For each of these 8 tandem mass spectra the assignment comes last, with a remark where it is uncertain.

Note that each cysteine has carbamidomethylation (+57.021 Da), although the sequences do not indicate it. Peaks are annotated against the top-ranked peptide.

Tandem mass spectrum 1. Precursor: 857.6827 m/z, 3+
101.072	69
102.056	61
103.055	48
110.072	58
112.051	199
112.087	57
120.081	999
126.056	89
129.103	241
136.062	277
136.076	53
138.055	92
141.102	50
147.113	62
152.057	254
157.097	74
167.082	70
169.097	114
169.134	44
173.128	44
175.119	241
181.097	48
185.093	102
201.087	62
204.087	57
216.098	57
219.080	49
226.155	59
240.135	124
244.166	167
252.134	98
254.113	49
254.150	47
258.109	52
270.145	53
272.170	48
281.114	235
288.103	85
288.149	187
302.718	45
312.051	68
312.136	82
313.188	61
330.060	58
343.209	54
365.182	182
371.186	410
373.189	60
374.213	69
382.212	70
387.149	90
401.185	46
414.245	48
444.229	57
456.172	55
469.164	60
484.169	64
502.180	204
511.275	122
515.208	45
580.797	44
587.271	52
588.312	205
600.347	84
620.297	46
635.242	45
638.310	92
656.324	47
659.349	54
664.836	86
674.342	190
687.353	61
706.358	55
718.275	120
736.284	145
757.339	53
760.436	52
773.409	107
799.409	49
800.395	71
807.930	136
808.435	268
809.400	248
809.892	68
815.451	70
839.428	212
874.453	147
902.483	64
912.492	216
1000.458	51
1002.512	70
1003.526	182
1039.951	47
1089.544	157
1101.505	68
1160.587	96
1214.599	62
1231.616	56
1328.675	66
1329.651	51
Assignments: 175.119 = y1; 374.213 = y3; 511.275 = y4; 674.342 = y5; 773.409 = y6; 874.453 = y7; 1002.512 = y8; 1089.544 = y9; 1160.587 = y10; 580.797 = y10^2+; 1231.616 = y11; 1328.675 = y12; 664.836 = y12^2+; 288.149 = b2; 469.164 = b3; 1214.599 = y11-NH3; 656.324 = y12-NH3^2+; 706.358 = y13-H3PO4^2+; 136.062 = b2-NH3^2+; 371.186 = b3-H3PO4; 635.242 = b5-H3PO4; 736.284 = b6-H3PO4; 240.135 = int(PAA); 101.072 = Imm-Q; 110.072 = Imm-H; 112.087 = Imm-R-NH3; 136.076 = Imm-Y
Candidate sequences:
1. RMT(ph)PS(ph)TPMT(ph)PAASQTVYHQAR - uncertain, 50%
2. RMT(ph)PST(ph)PMT(ph)PAASQTVYHQAR - uncertain, 45%

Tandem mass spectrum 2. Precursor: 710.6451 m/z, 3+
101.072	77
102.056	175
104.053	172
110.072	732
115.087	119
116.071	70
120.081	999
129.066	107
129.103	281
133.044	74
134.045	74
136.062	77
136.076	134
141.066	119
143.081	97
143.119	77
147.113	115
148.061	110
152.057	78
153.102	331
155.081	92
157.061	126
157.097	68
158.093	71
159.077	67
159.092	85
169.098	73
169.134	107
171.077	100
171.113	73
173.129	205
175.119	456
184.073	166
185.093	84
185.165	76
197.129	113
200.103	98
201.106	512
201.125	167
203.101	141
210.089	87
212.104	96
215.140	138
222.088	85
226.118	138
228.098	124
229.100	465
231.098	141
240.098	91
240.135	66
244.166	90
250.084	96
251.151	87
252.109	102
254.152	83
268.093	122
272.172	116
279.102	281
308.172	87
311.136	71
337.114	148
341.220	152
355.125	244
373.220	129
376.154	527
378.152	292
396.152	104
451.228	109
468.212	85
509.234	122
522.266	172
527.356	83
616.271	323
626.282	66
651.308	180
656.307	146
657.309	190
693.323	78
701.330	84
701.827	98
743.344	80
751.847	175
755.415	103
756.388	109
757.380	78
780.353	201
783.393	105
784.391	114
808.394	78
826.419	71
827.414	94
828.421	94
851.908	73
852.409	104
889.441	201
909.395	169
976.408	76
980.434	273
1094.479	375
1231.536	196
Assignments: -
Candidate sequences: not identified

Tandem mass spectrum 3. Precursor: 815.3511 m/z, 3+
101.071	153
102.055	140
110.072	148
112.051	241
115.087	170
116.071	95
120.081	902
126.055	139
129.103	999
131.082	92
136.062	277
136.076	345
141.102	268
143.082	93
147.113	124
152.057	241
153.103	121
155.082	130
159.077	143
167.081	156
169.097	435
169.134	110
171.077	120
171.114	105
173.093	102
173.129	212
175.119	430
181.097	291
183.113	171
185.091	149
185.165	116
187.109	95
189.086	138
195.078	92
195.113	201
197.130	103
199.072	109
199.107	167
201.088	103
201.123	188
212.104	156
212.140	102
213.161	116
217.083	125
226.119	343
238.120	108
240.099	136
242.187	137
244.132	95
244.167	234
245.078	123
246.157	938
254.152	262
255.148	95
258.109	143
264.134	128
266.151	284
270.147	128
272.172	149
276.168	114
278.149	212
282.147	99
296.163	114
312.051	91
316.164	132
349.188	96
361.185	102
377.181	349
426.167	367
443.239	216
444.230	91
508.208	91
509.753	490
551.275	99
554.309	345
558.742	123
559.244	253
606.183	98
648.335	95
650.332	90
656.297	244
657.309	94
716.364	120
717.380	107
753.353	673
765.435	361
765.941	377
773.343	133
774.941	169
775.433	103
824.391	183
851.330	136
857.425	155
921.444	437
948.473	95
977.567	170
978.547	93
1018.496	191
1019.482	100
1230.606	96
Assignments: 175.119 = y1; 246.157 = y2; 361.185 = y3; 181.097 = y3^2+; 851.330 = y7; 426.167 = y7^2+; 558.742 = y10^2+; 242.187 = b2; 559.244 = y5-H3PO4; 656.297 = y6-H3PO4; 753.353 = y7-H3PO4; 377.181 = y7-H3PO4^2+; 824.391 = y8-H3PO4; 921.444 = y9-H3PO4; 1018.496 = y10-H3PO4; 509.753 = y10-H3PO4^2+; 1230.606 = b11-H3PO4; 266.151 = int(PPA); 606.183 = int(PPS(ph)ED); 101.071 = Imm-Q; 102.055 = Imm-E; 136.076 = Imm-Y; 657.309 = y6-H3PO4 13C
Candidate sequences:
1. LKDEYEAQGLT(ph)PPAPPS(ph)EDAR - secure, 98%

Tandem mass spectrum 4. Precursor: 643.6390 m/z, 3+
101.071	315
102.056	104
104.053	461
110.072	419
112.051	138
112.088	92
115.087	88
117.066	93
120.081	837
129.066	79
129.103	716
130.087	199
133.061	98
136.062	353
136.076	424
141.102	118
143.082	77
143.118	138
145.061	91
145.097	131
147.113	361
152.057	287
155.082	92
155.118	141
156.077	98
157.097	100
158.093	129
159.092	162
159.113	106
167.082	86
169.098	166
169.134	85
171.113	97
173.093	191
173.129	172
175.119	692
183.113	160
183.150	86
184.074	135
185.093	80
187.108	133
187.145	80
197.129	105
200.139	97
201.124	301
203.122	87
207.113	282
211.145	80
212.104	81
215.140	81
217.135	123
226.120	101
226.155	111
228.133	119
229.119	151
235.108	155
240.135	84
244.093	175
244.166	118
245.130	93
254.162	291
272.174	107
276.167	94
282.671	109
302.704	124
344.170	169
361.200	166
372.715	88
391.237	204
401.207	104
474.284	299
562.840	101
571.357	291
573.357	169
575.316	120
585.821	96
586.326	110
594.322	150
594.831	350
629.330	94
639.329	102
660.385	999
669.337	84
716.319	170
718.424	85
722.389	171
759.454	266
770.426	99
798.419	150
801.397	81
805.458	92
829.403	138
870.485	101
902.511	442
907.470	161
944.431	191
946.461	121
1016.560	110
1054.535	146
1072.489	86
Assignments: 175.119 = y1; 361.200 = y2; 474.284 = y3; 573.357 = y4; 660.385 = y5; 759.454 = y6; 145.061 = b2; 158.093 = y1-NH3; 344.170 = y2-NH3; 870.485 = y7-NH3; 716.319 = b7-H3PO4; 829.403 = b8-H3PO4; 944.431 = b9-H3PO4; 1072.489 = b10-H3PO4; 117.066 = a2; 101.071 = Imm-Q; 104.053 = Imm-M; 112.088 = Imm-R-NH3; 159.092 = Imm-W
Candidate sequences:
1. GSMSRQS(ph)IDQVSVLWR - uncertain, 55%
2. GSMS(ph)RQSIDQVSVLWR - outside chance, 30%
3. GS(ph)MSRQSIDQVSVLWR - outside chance, 10%

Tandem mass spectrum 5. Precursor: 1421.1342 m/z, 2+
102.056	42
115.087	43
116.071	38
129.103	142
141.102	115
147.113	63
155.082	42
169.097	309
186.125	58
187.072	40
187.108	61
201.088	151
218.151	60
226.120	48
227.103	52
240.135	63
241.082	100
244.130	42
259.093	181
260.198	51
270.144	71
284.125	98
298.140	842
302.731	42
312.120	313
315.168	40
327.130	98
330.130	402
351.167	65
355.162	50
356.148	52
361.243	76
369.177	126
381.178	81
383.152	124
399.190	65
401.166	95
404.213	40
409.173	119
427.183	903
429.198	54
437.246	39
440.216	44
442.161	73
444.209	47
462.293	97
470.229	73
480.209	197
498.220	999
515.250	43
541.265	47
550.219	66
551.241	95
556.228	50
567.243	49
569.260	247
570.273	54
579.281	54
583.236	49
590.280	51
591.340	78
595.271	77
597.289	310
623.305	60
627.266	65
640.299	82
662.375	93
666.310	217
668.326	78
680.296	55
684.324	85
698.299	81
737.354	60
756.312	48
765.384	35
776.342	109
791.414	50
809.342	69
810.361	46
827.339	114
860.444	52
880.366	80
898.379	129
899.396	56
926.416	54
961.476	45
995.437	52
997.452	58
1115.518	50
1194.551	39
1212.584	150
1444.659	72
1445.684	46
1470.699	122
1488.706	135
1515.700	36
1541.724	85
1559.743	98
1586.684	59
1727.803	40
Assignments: -
Candidate sequences: not identified

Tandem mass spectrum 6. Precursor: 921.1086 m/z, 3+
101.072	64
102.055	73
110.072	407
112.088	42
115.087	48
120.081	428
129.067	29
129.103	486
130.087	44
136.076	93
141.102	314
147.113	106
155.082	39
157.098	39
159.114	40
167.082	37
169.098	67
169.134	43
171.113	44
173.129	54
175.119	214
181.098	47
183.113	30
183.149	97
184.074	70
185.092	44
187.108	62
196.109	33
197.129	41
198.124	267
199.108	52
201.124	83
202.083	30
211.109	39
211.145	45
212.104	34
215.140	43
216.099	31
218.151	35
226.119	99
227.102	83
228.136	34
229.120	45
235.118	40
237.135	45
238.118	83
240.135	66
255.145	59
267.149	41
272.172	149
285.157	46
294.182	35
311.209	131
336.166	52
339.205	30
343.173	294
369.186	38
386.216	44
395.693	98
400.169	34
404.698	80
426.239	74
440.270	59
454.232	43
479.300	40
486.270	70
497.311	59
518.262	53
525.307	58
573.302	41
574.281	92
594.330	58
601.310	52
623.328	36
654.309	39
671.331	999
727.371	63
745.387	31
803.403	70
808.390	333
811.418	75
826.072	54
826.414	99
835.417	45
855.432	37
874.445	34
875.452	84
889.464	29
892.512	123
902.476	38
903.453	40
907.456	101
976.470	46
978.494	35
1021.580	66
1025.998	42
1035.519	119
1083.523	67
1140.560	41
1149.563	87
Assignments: -
Candidate sequences: unassigned

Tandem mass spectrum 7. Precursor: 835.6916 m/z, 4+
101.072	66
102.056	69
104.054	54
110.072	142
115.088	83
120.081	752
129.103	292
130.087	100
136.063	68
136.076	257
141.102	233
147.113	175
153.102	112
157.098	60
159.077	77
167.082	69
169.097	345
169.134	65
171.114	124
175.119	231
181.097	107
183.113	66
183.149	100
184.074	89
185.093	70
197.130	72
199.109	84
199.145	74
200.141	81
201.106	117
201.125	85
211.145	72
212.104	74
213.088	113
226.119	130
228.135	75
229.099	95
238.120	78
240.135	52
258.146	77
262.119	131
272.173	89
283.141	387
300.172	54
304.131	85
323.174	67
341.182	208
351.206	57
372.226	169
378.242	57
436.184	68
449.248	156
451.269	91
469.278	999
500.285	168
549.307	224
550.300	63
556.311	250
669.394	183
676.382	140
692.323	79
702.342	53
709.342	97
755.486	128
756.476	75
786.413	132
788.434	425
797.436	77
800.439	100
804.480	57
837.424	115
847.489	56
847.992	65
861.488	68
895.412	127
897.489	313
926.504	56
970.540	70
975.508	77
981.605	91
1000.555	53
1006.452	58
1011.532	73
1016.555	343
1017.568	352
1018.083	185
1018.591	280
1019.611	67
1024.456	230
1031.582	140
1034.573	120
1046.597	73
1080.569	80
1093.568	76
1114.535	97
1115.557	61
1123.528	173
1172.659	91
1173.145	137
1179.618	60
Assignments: 147.113 = y1; 372.226 = y3; 469.278 = y4; 556.311 = y5; 669.394 = y6; 800.439 = y7; 897.489 = y8; 449.248 = y8^2+; 1011.532 = y9; 1179.618 = y11; 970.540 = y18^2+; 676.382 = y19^3+; 159.077 = b2; 692.323 = b6; 1114.535 = b10; 975.508 = b18^2+; 1080.569 = b20^2+; 129.103 = y1-H2O; 130.087 = y1-NH3; 258.146 = y2-NH3; 341.182 = b4-H3PO4; 804.480 = b8-H3PO4; 451.269 = b9-H3PO4^2+; 1016.555 = b10-H3PO4; 926.504 = b18-H3PO4^2+; 1031.582 = b20-H3PO4^2+; 1172.659 = b23-H3PO4^2+; 283.141 = int(PAN); 323.174 = int(PPQ); 101.072 = Imm-Q; 104.054 = Imm-M; 1017.568 = b10-H3PO4 13C; 1115.557 = b10 13C; 1173.145 = b23-H3PO4^2+ 13C
Candidate sequences:
1. ASLS(ph)PRPLPDPTSPSRPLPIPANPMLSPPQK isolated at M+1 - probable, 95%

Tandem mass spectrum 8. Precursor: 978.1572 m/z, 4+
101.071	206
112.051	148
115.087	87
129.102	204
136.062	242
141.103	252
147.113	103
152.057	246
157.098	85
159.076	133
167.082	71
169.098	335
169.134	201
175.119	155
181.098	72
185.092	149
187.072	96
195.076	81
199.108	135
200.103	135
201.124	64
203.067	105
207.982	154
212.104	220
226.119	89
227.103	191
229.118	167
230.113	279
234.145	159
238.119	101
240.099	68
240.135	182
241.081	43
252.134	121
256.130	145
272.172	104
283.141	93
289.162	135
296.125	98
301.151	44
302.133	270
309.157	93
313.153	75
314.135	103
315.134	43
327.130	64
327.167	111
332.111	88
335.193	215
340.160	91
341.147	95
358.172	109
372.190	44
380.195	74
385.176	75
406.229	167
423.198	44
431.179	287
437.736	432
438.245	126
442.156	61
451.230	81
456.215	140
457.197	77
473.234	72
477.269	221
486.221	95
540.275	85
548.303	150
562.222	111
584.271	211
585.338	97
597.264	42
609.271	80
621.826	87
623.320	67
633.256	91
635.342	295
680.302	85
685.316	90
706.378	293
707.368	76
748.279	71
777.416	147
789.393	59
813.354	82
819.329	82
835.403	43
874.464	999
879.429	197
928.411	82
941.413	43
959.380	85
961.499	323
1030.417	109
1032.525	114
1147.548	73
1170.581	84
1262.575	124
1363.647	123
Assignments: -
Candidate sequences: none found

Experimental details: The biological material was derived from Neurospora crassa. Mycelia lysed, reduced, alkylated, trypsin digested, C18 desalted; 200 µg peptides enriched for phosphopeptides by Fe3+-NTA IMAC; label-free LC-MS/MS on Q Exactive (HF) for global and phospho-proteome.